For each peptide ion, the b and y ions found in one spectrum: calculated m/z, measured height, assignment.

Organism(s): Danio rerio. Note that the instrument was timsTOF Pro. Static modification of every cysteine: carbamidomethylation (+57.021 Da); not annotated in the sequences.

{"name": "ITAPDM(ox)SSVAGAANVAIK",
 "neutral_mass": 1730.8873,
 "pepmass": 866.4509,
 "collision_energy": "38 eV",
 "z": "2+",
 "peak_list": [[215.139,551,"b2"],[260.197,2402,"y2"],[286.176,498,"b3"],[331.234,2759,"y3"],[383.229,676,"b4"],[430.302,2367,"y4"],[498.256,1103,"b5"],[544.345,1477,"y5"],[615.382,2170,"y6"],[645.291,1602,"b6"],[686.420,925,"y7"],[732.323,1940,"b7"],[743.441,7686,"y8"],[814.478,10000,"y9"],[819.355,801,"b8"],[913.547,2510,"y10"],[918.424,2544,"b9"],[989.461,676,"b10"],[1000.579,2064,"y11"],[1046.482,427,"b11"],[1087.611,1459,"y12"],[1117.519,712,"b12"],[1188.557,480,"b13"],[1234.646,694,"y13"],[1302.599,872,"b14"],[1349.673,445,"y14"],[1446.726,160,"y15"],[1472.705,427,"b16"]]}

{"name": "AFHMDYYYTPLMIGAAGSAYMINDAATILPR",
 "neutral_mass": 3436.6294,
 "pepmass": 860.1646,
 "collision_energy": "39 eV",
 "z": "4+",
 "peak_list": [[272.172,4434,"y2"],[300.197,2974,"y5++"],[356.172,1514,"b3"],[383.155,2595,"b6++"],[385.256,10000,"y3"],[464.687,2595,"b7++"],[485.769,1298,"y9++"],[487.212,1298,"b4"],[498.340,1676,"y4"],[542.311,2649,"y10++"],[546.218,1621,"b8++"],[596.742,1351,"b9++"],[599.388,1514,"y5"],[602.239,1621,"b5"],[607.832,2324,"y11++"],[645.268,3999,"b10++"],[670.425,2595,"y6"],[701.810,5352,"b11++"],[741.462,3298,"y7"],[765.302,1081,"b6"],[767.331,2649,"b12++"],[768.398,540,"y14++"],[796.909,1189,"y15++"],[823.873,1892,"b13++"],[832.427,1730,"y16++"],[852.383,540,"b14++"],[856.489,5083,"y8"],[887.902,1189,"b15++"],[896.457,1298,"y18++"],[923.421,1838,"b16++"],[928.366,1189,"b7"],[970.532,1135,"y9"],[995.447,540,"b18++"],[1018.519,1135,"y20++"],[1083.616,3188,"y10"],[1091.429,2000,"b8"],[1112.498,1189,"b20++"],[1123.587,1135,"y22++"],[1174.111,649,"y23++"],[1192.477,594,"b9"],[1214.656,486,"y11"],[1377.719,703,"y12"],[1535.789,486,"y14"]]}

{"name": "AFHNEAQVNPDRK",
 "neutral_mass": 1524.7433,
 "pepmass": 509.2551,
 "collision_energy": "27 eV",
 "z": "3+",
 "peak_list": [[335.651,5396,"b6++"],[356.172,3259,"b3"],[399.680,9326,"b7++"],[418.241,2585,"y3"],[449.214,4158,"b8++"],[470.215,8315,"b4"],[515.294,7305,"y4"],[528.775,5283,"y9++"],[585.797,10000,"y10++"],[599.257,5845,"b5"],[629.337,8315,"y5"],[654.326,6294,"y11++"],[670.294,3035,"b6"],[728.405,5508,"y6"],[798.353,1011,"b7"],[856.464,1236,"y7"],[897.421,3372,"b8"],[927.501,1124,"y8"],[1056.543,2360,"y9"],[1170.586,1236,"y10"]]}

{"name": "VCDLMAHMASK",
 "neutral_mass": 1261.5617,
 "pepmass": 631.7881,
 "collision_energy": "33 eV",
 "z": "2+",
 "peak_list": [[234.145,3872,"y2"],[260.106,2793,"b2"],[305.182,2893,"y3"],[375.133,10000,"b3"],[436.222,6421,"y4"],[488.217,4314,"b4"],[573.281,7012,"y5"],[619.258,980,"b5"],[644.318,5537,"y6"],[690.295,1323,"b6"],[775.359,7451,"y7"],[827.354,539,"b7"],[888.443,3579,"y8"],[958.394,1323,"b8"],[1003.470,6177,"y9"],[1029.431,441,"b9"],[1163.501,1863,"y10"]]}

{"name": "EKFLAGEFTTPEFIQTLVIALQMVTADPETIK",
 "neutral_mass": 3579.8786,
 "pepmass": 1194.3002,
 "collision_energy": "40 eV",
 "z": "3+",
 "peak_list": [[258.145,2983,"b2"],[260.197,2106,"y2"],[361.245,3157,"y3"],[490.287,2106,"y4"],[518.297,4736,"b4"],[587.340,10000,"y5"],[589.334,789,"b5"],[702.367,7544,"y6"],[765.416,3508,"y14++"],[773.404,4736,"y7"],[775.398,1578,"b7"],[814.950,4124,"y15++"],[869.938,877,"b15++"],[871.492,1666,"y16++"],[874.452,8511,"y8"],[920.462,2192,"b16++"],[973.520,4385,"y9"],[977.004,3333,"b17++"],[1026.538,3157,"b18++"],[1042.587,5176,"y19++"],[1083.080,1140,"b19++"],[1104.561,2280,"y10"],[1118.599,5879,"b20++"],[1124.562,3245,"b10"],[1175.141,5879,"b21++"],[1232.619,2280,"y11"],[1239.170,4385,"b22++"],[1279.693,1842,"y23++"],[1304.690,2896,"b23++"],[1345.703,2808,"y12"],[1354.224,3333,"b24++"],[1404.748,4299,"b25++"],[1416.740,877,"y13"],[1440.267,789,"b26++"],[1497.780,789,"b27++"],[1662.378,1578,"y30++"]]}

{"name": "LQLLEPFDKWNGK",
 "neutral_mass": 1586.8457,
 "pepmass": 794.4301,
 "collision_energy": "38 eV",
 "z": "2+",
 "peak_list": [[242.150,2693,"b2"],[318.177,2739,"y3"],[355.234,10000,"b3"],[468.318,1826,"b4"],[504.257,1141,"y4"],[597.361,5845,"b5"],[632.352,1689,"y5"],[841.482,2374,"b7"],[894.447,1324,"y7"],[991.500,1781,"y8"],[1120.542,1918,"y9"],[1233.626,2421,"y10"],[1346.710,594,"y11"]]}

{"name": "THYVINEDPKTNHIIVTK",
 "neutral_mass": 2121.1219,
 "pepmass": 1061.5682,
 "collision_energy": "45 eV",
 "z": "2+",
 "peak_list": [[239.114,1271,"b2"],[248.160,1003,"y2"],[347.229,2441,"y3"],[402.177,5889,"b3"],[460.313,5034,"y4"],[501.246,6924,"b4"],[573.397,1488,"y5"],[614.330,4331,"b5"],[710.456,1037,"y6"],[728.373,2458,"b6"],[824.499,1221,"y7"],[857.415,3679,"b7"],[925.547,1003,"y8"],[972.442,10000,"b8"],[1053.641,652,"y9"],[1069.495,685,"b9"],[1150.694,5366,"y10"],[1197.590,151,"b10"],[1265.721,1472,"y11"],[1298.638,334,"b11"],[1394.764,736,"y12"],[1412.680,151,"b12"],[1508.807,318,"y13"],[1549.739,217,"b13"],[1621.891,736,"y14"],[1662.823,368,"b14"]]}

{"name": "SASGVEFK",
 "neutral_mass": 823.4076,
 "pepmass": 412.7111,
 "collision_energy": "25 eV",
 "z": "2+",
 "peak_list": [[294.181,6631,"y2"],[402.198,2228,"b5"],[423.224,2610,"y3"],[522.292,2174,"y4"],[579.314,3423,"y5"],[666.346,10000,"y6"],[737.383,2717,"y7"]]}

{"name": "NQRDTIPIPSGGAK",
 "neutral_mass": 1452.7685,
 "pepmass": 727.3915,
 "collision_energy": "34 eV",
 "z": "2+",
 "peak_list": [[218.150,3667,"y2"],[243.109,2534,"b2"],[275.171,2000,"y3"],[332.193,3799,"y4"],[399.210,1533,"b3"],[419.225,3401,"y5"],[514.237,1733,"b4"],[516.278,10000,"y6"],[615.284,2932,"b5"],[629.362,3066,"y7"],[726.414,2067,"y8"],[728.369,2734,"b6"],[825.421,3799,"b7"],[839.499,600,"y9"],[938.505,4199,"b8"],[940.546,667,"y10"],[1035.558,600,"b9"],[1055.573,600,"y11"],[1122.590,2000,"b10"],[1236.633,733,"b12"],[1307.670,1267,"b13"]]}

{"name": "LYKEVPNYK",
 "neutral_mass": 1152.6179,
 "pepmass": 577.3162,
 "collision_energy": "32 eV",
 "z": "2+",
 "peak_list": [[277.155,465,"b2"],[310.176,1274,"y2"],[405.250,224,"b3"],[424.219,878,"y3"],[521.272,10000,"y4"],[534.292,767,"b4"],[620.340,1912,"y5"],[633.361,844,"b5"],[730.413,164,"b6"],[749.383,2196,"y6"],[844.456,103,"b7"],[877.478,3162,"y7"],[1007.520,138,"b8"],[1040.541,586,"y8"]]}

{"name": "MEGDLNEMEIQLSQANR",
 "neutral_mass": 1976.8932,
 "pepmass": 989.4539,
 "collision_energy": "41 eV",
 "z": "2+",
 "peak_list": [[289.162,3201,"y2"],[360.199,2800,"y3"],[433.139,10000,"b4"],[488.258,1333,"y4"],[546.223,3467,"b5"],[575.290,6001,"y5"],[660.266,6265,"b6"],[688.374,6401,"y6"],[789.308,3066,"b7"],[816.432,6265,"y7"],[929.516,1200,"y8"],[1049.391,1733,"b9"],[1432.685,2400,"y12"]]}